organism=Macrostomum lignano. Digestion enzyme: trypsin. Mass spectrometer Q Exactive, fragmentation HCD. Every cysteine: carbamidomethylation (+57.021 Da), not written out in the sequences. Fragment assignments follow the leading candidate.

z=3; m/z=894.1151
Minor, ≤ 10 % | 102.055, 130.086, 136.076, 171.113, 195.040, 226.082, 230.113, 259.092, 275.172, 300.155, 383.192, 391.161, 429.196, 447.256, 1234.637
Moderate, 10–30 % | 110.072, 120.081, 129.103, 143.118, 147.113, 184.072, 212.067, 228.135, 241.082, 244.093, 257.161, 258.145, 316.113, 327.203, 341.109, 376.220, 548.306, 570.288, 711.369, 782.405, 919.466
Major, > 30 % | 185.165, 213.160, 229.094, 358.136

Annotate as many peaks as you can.
147.113	y1+ +K
275.172	y2+ +Q
376.220	y3+ +T
447.256	y4+ +A
548.306	y5+ +T
711.369	y6+ +Y
782.405	y7+ +A
919.466	y8+ +H
1234.637	y11+ +TTI
213.160	b2+ +VI
327.203	b3+ +N
570.288	b5+ +NE
129.103	y1-H2O+
130.086	y1-NH3+
257.161	y2-H2O+
258.145	y2-NH3+
383.192	y7-NH3++
185.165	a2+
143.118	internal-GI-CO
171.113	internal-GI
226.082	internal-NE-H2O
228.135	internal-IN
229.094	internal-NN
230.113	internal-TQ
241.082	internal-EE-H2O
244.093	internal-NE
259.092	internal-EE
300.155	internal-GIE
316.113	internal-EEG
358.136	internal-NNE
391.161	internal-NEF
429.196	internal-GIEE
102.055	Imm-E
110.072	Imm-H
120.081	Imm-F
136.076	Imm-Y

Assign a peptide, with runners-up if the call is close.
VINNEFGIEEGLMTTIHAYTATQK
Match probability: 0.99

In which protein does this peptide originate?
glyceraldehyde-3-phosphate dehydrogenase (phosphorylating) (A0A1I8I4Y4), residues 390 to 413; number of other genes with the same peptide: 3.

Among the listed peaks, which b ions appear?
b2, b3 and b5.

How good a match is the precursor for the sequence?
The calculated value is m/z 894.1144, and the resulting error is +0.8 ppm.